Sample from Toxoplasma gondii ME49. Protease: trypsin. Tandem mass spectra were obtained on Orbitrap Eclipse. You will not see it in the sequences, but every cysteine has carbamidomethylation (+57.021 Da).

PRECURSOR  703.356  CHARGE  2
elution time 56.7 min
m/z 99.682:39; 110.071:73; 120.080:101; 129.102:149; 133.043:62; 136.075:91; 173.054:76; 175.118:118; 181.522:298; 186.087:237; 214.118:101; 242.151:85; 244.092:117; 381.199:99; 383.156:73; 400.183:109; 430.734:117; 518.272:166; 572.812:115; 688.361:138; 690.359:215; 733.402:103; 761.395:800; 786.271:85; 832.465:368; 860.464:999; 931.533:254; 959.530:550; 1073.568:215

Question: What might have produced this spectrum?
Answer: RVFDTAAVVNADGA (firm, 99%)

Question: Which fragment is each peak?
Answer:
860.464 b8
761.395 b7
959.530 b9
832.465 a8
931.533 a9
186.087 int(NA)
690.359 b6
1073.568 b10
518.272 b4
244.092 y3-H2O
430.734 b8 2+
572.812 b11 2+
400.183 int(VNAD)
733.402 a7
214.118 int(VN)
120.080 Imm-F
381.199 b7 2+
242.151 int(AAV)
173.054 int(DG)